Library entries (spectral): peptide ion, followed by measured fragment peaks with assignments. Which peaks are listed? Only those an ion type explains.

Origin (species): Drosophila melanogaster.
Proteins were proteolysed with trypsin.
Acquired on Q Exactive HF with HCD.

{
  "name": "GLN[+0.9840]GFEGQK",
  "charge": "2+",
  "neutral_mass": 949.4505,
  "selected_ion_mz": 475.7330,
  "MZ": [120.08,129.10,130.09,143.12,147.11,171.11,304.65,315.17,320.12,332.19,390.68,461.24,608.30,665.33,762.34,763.33,780.35],
  "i": [89,107,39,1000,58,249,36,28,35,149,32,106,47,221,31,44,494],
  "annotation": ["Imm-F","y1-H2O","y1-NH3","a2","y1","b2","y5++","y3-NH3","internal N[+0.9840]GF","y3","y7++","y4","y5","y6","y7-H2O","y7-NH3","y7"]
}
P(correct): 0.99